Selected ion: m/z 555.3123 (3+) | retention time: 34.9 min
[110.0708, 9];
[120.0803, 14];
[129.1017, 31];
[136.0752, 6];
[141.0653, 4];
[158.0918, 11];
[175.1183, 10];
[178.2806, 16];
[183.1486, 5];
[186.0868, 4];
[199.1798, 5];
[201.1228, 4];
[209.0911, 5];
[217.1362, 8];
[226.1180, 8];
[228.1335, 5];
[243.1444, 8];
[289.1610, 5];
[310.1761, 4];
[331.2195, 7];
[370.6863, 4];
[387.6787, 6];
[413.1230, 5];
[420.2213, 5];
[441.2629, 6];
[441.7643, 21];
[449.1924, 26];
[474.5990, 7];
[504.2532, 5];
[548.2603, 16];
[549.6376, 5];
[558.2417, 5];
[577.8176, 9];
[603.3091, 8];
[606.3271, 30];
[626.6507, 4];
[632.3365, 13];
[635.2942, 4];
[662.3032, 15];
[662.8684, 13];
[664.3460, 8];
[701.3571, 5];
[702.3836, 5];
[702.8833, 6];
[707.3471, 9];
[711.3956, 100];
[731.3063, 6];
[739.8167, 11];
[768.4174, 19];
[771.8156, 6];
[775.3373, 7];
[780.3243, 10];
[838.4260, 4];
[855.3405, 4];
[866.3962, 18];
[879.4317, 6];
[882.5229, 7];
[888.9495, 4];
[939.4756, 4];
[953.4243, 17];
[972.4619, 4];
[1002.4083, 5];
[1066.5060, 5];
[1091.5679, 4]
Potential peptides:
* KNPLGPPGLSGSLDRR | 0.90
Monoisotopic mass: 1662.9166 Da; Share of listed intensity explained: 37%; Bonds covered: 7 of 15; Stretches of unproven order: P6-D14
Interpreted peaks: 175.12 = y1, 331.22 = y2, 577.82 = y11 2+, 606.33 = y12 2+, 662.87 = y13 2+, 711.40 = y14 2+, 474.60 = y14 3+, 768.42 = y15 2+, 243.14 = b2, 158.09 = y1-NH3, 702.38 = y14-H2O 2+, 702.88 = y14-NH3 2+, 226.12 = b2-NH3, 549.64 = precursor-NH3 3+

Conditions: The specimen is from Homo sapiens. Recorded for this sample: strain: U2OS; material: cells; genotype: overexpression of TMEM55B-GFP; extract: GFP immunoprecipitation, gel bands. Proteins were subjected to digestion with trypsin. The instrument in this experiment was Orbitrap Fusion Lumos; ions were fragmented by HCD.